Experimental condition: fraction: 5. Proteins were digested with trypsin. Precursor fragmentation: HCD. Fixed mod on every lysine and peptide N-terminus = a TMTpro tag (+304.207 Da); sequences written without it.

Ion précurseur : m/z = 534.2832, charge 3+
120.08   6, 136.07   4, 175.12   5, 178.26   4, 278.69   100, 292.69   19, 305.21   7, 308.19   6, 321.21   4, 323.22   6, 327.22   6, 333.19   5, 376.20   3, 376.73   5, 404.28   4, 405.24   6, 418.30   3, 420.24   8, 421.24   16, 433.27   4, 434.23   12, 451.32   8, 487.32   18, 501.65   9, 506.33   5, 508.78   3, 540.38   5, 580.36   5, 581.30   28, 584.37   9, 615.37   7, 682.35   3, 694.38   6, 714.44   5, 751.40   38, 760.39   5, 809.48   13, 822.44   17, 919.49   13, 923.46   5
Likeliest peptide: LS(+79.97)PPAGLFTSAR (99%)
Elemental formula: C63[13C]7H115N16[15N]2O22P | Precursor mass error: -4.3 ppm | Share of listed intensity explained: 44% | Bonds covered: 10 of 11 | Neutral mass: 1599.828 Da | Order taken from the database: S10-A11
Fragment assignments: y7 = 751.40, y5 = 581.30, b2-H3PO4 = 487.32, y8 = 822.44, y9 = 919.49, b6-H3PO4 = 809.48, y4 = 434.23, b3-H3PO4 = 584.37, cleaved tag = 305.21, immonium F = 120.08, y6 = 694.38, y1 = 175.12, y3 = 333.19, b3 = 682.35, y7++ = 376.20, y10++ = 508.78, b1 = 418.30